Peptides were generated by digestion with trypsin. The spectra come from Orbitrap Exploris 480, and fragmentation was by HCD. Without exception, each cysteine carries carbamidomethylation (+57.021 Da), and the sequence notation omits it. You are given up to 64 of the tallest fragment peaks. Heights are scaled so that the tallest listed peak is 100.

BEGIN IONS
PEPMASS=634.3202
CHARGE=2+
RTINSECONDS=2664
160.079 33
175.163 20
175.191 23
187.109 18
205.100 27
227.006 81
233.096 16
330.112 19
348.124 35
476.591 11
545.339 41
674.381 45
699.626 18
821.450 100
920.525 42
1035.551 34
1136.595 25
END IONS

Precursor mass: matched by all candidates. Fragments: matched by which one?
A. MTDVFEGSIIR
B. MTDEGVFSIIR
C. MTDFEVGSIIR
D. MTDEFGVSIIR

Final answer: A, MTDVFEGSIIR. Matched ions (b and y): 8 for A, 5 for B, 6 for C and 5 for D.

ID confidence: 99%
Annotation:
- 545.339: y5
- 674.381: y6
- 821.450: y7
- 920.525: y8
- 1035.551: y9
- 1136.595: y10
- 233.096: b2
- 348.124: b3
- 330.112: b3-H2O
- 205.100: a2